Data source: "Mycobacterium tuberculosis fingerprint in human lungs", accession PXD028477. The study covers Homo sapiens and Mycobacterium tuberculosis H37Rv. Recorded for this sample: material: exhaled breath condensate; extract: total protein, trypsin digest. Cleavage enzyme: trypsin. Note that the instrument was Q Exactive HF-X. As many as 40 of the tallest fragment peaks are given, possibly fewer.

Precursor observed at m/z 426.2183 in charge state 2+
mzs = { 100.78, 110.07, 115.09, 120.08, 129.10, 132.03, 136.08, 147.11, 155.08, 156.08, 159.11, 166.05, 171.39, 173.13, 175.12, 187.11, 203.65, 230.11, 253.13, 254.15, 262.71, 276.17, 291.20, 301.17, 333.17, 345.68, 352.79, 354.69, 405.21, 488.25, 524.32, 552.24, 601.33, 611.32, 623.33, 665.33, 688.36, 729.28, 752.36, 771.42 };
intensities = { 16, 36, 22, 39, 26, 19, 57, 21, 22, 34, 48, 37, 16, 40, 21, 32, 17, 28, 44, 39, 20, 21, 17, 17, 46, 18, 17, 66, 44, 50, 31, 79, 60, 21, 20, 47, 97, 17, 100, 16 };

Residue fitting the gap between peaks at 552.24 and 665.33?
Observed difference: 113.09. Matching residue: leucine or isoleucine (L/I). Residue mass: 113.08.

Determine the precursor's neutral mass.
The expression (m/z − 1.00728) × 2 evaluates to 850.422 Da.

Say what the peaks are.
175.12 = y1, 276.17 = y2, 405.21 = y3, 552.24 = y4, 665.33 = y5, 333.17 = y5 2+, 752.36 = y6, 187.11 = b2, 488.25 = y4-CH4SO, 601.33 = y5-CH4SO, 301.17 = y5-CH4SO 2+, 688.36 = y6-CH4SO, 159.11 = a2

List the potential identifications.
1. VSLM[Oxidation]ETR	confident

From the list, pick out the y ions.
y1, y2, y3, y4, y5 and y6.

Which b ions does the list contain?
b2.

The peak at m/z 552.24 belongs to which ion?
m/z 552.24: y4, the last 4 residues (METR), charge 1+.